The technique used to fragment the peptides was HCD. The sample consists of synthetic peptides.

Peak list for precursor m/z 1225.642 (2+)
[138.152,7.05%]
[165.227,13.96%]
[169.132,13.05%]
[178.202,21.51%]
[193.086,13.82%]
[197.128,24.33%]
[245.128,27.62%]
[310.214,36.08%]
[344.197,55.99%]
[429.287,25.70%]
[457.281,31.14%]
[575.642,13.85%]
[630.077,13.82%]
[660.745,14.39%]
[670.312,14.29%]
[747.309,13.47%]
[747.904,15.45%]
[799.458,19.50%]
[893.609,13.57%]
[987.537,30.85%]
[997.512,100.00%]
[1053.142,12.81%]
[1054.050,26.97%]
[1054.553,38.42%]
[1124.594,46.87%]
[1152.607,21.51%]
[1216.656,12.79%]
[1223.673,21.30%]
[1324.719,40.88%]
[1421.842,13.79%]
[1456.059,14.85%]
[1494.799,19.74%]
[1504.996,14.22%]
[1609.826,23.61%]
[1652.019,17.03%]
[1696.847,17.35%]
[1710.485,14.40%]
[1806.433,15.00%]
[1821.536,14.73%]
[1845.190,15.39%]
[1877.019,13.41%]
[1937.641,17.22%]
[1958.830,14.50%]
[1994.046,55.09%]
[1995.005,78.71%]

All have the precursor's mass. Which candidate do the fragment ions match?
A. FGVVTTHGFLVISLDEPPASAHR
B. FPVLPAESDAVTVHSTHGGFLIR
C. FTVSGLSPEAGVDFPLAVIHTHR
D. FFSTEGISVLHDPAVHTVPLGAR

B. Matched b and y fragment ions: 0 for A, 15 for B, 0 for C and 0 for D.

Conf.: very strong
Peak annotations: [(169.132, "internal PV-CO"), (197.128, "internal PV"), (245.128, "b(2)"), (310.214, "internal PVL"), (344.197, "b(3)"), (429.287, "a(4)"), (457.281, "b(4)"), (747.904, "y(14)++"), (799.458, "y(7)"), (987.537, "y(9)"), (997.512, "y(19)++"), (1054.050, "y(20)++"), (1054.553, "y(20)++ isotope"), (1124.594, "y(10)"), (1216.656, "precursor-H2O++"), (1223.673, "y(11)"), (1324.719, "y(12)"), (1494.799, "y(14)"), (1609.826, "y(15)"), (1696.847, "y(16)"), (1994.046, "y(19)")]